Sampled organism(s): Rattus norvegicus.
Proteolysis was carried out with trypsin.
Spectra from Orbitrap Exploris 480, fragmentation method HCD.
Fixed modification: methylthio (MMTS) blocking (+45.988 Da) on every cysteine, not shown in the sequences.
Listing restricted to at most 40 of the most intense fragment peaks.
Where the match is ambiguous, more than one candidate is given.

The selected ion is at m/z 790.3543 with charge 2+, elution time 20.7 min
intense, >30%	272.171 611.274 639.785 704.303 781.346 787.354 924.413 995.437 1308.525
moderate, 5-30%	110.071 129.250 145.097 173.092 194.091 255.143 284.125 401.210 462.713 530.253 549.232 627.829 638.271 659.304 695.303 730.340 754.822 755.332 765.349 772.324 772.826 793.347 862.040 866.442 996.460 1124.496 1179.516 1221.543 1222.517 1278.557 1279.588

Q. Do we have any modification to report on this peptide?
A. The answer is no.

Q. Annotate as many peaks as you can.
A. y(2) = 272.17, y(3) = 401.21, y(4) = 530.25, y(5) = 659.30, y(6) = 730.34, y(7) = 787.35, y(8) = 924.41, y(8)++ = 462.71, y(9) = 995.44, y(10) = 1124.50, y(11) = 1221.54, y(11)++ = 611.27, y(12) = 1278.56, y(12)++ = 639.79, y(13)++ = 704.30, y(14)++ = 754.82, b(2) = 173.09, b(8) = 793.35, b(13) = 1308.53, y(2)-NH3 = 255.14, y(13)-H2O++ = 695.30, b(3)-H2O = 284.13, b(7)-H2O = 638.27, a(2) = 145.10, a(8) = 765.35, p-H2O++ = 781.35, imm H = 110.07

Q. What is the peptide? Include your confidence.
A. ATEGPEAHGAEEEPR
Confidence: 99%